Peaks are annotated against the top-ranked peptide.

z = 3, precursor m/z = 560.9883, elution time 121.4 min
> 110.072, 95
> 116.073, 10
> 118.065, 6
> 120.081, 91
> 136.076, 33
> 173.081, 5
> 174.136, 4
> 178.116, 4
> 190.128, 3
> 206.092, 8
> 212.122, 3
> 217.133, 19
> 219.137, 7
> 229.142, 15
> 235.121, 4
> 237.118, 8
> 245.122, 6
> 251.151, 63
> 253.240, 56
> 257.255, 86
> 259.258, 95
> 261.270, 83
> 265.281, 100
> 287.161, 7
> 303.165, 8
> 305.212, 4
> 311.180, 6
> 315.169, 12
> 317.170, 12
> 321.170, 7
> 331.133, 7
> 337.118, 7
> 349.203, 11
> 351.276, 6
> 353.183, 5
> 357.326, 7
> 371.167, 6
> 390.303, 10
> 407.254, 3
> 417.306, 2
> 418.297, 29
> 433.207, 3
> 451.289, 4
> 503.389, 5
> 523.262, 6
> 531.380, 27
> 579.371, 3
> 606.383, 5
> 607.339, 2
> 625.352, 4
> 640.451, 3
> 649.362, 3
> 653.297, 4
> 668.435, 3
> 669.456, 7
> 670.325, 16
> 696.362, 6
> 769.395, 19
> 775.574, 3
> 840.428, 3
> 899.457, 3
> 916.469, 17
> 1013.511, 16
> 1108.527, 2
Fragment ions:
523.26  y4
670.33  y5 +F
769.40  y6 +V
916.47  y7 +F
1013.51  y8 +P
418.30  b1 +[+304.2071]-L
531.38  b2 +L
668.44  b3 +H
653.30  y5-NH3
899.46  y7-NH3
390.30  a1
503.39  a2
640.45  a3
110.07  imm. H
120.08  imm. F
136.08  imm. Y
305.21  cleaved tag
Candidate sequences:
1) [+304.2071]-LLHPFVFGQYR | 99%
Backbone bonds with an ion: 7 of 10
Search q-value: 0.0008
Measured neutral mass: 1679.943 Da
Order not shown by the fragments: G8-R11

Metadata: Taxon: Cricetulus griseus. The protein sample was treated with trypsin for digestion. The instrument in this experiment was timsTOF Pro.